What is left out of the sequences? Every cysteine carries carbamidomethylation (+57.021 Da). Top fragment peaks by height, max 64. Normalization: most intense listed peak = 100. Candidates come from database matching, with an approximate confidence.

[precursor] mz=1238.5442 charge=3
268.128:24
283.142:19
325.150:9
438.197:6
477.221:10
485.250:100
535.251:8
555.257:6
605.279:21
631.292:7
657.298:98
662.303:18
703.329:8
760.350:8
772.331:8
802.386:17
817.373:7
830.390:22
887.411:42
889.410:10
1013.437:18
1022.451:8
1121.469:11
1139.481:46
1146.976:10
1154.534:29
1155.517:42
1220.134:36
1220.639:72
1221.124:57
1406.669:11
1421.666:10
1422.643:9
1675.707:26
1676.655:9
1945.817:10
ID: GPQGHQGPAGPP(ox)GP(ox)PGP(ox)PGPPGVSGGGYDFGYDGDFYR [unlikely]; alternatively GPQGHQGPAGP(ox)PGPP(ox)GP(ox)PGPPGVSGGGYDFGYDGDFYR [unlikely]; alternatively GPQGHQGPAGP(ox)PGP(ox)PGPP(ox)GPPGVSGGGYDFGYDGDFYR [unlikely]; alternatively GPQGHQGPAGP(ox)PGPPGP(ox)P(ox)GPPGVSGGGYDFGYDGDFYR [unlikely]
Same sequence; the site is what is uncertain.
Observed mass: 3712.611 Da
Ion assignments under the best match:
268.128:24 = internal GPP(ox)
283.142:19 = b3
325.150:9 = internal GPP(ox)G
438.197:6 = internal P(ox)GP(ox)PG
477.221:10 = b5
485.250:100 = y3
535.251:8 = internal PP(ox)GP(ox)PG
555.257:6 = unassigned
605.279:21 = b6
631.292:7 = unassigned
657.298:98 = y5
662.303:18 = b7
703.329:8 = unassigned
760.350:8 = unassigned
772.331:8 = y6
802.386:17 = unassigned
817.373:7 = unassigned
830.390:22 = b9
887.411:42 = b10
889.410:10 = unassigned
1013.437:18 = y19++
1022.451:8 = unassigned
1121.469:11 = y9-H2O
1139.481:46 = y9
1146.976:10 = unassigned
1154.534:29 = b13
1155.517:42 = unassigned
1220.134:36 = unassigned
1220.639:72 = unassigned
1221.124:57 = unassigned
1406.669:11 = unassigned
1421.666:10 = b16
1422.643:9 = unassigned
1675.707:26 = unassigned
1676.655:9 = unassigned
1945.817:10 = unassigned

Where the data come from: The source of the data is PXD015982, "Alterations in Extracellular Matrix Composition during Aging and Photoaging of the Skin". Sample species: Homo sapiens. Conditions of this sample: material: skin, forearm (sun-exposed); extract: insoluble ECM fraction (CNBr digest). The enzyme used for digestion was trypsin. Mass spectrometer: LTQ Orbitrap Velos.